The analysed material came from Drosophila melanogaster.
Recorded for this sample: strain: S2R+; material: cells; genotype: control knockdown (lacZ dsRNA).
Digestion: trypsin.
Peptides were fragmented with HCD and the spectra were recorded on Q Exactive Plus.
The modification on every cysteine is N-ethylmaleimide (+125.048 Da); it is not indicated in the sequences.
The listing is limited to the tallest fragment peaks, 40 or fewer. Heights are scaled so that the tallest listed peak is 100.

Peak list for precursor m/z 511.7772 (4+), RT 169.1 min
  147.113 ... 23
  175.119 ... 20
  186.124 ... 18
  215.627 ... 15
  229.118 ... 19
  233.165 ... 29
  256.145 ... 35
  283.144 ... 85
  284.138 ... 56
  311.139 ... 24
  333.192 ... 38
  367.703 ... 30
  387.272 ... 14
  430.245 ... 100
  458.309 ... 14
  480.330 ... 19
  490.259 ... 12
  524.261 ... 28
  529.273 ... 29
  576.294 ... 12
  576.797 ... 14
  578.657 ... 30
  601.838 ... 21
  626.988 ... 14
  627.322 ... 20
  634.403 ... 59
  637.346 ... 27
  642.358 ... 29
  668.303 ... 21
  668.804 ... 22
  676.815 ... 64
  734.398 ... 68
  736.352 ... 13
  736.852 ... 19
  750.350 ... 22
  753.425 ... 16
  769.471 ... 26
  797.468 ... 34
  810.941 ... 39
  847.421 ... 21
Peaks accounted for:
  147.11 y1
  529.27 y5
  642.36 y6
  576.29 y11²⁺
  753.43 y14²⁺
  810.94 y15²⁺
  578.66 y16³⁺
  311.14 b2
  283.14 a2
  576.80 y11²⁺ 13C
Proposed peptide: YFIDLLKHDASVISHSAK
Estimated confidence: 90%
Modified residues: none; Bond coverage: 7 of 17; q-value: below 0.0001; Taxon: Drosophila melanogaster; Measured neutral mass: 2043.080 Da